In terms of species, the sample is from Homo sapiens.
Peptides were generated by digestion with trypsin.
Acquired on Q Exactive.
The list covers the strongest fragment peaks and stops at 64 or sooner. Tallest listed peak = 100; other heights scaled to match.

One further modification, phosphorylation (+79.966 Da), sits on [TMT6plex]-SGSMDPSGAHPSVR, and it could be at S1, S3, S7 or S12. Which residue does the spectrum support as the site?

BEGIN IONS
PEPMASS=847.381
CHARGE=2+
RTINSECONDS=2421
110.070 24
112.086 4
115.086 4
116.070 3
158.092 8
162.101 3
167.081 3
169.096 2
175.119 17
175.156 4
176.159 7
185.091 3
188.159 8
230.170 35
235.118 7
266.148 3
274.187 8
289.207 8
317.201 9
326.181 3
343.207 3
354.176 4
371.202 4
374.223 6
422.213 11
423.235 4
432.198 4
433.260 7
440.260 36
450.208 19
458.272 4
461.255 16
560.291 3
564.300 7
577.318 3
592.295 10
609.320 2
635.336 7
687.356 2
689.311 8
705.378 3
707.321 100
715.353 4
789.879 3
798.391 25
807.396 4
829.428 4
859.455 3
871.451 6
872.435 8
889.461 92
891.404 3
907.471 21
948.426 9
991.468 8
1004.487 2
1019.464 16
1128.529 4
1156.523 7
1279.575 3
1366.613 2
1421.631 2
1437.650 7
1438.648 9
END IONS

The signal assigned to b8 at 948.426, b9 at 1019.464 and b10 at 1156.523 is compatible with S12 and not with S7. Fits S12, not S3: b3 at 461.255, b5 at 707.321 and b9 at 1019.464. b3 at 461.255, b5 at 707.321 and b9 at 1019.464 can be explained by S12 but not by S1. The modification resides on S12; written in full, [TMT6plex]-SGSMDPSGAHPS[Phospho]VR.

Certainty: 0.99
Fragment ions: 110.070 (imm H) | 112.086 (imm R-NH3) | 158.092 (y1-NH3) | 167.081 (int(PS-H2O)) | 175.119 (y1) | 185.091 (int(PS)) | 230.170 (tag ion) | 235.118 (int(HP)) | 274.187 (y2) | 289.207 (a1) | 317.201 (b1) | 343.207 (y3-H3PO4) | 374.223 (b2) | 433.260 (a3) | 440.260 (y4-H3PO4) | 450.208 (int(PSGAH)) | 461.255 (b3) | 564.300 (a4) | 577.318 (y5-H3PO4) | 592.295 (b4) | 689.311 (b5-H2O) | 705.378 (y7-H3PO4) | 707.321 (b5) | 798.391 (precursor-H3PO4(2+)) | 889.461 (y9-H3PO4) | 891.404 (b7) | 948.426 (b8) | 991.468 (a9) | 1004.487 (y10-H3PO4) | 1019.464 (b9) | 1128.529 (a10) | 1156.523 (b10) | 1279.575 (y13-H3PO4)